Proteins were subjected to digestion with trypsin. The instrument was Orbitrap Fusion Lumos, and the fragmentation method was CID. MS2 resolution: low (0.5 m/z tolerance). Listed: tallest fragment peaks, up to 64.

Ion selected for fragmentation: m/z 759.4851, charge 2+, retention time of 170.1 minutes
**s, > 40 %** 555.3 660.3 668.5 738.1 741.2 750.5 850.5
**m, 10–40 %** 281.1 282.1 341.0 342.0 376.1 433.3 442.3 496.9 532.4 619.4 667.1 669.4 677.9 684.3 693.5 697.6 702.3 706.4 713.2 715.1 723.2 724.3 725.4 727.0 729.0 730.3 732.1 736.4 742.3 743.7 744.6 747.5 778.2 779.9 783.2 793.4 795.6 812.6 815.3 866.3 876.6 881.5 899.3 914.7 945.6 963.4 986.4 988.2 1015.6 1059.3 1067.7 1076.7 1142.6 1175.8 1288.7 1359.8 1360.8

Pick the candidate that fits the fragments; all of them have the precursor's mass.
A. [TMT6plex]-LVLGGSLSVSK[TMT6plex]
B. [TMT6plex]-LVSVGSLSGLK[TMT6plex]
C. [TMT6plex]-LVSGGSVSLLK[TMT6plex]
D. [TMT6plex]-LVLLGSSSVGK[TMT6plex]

D, sequence [TMT6plex]-LVLLGSSSVGK[TMT6plex].

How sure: confident, 99%
Peak annotations: 376.1 y1, 433.3 y2, 532.4 y3, 619.4 y4, 706.4 y5, 793.4 y6, 850.5 y7, 963.4 y8, 1076.7 y9, 1175.8 y10, 442.3 b2, 555.3 b3, 668.5 b4, 812.6 b6, 1142.6 b10, 945.6 y8-H2O, 881.5 b7-H2O, 1067.7 b9-H2O, 750.5 precursor-H2O^2+, 669.4 b4 isotope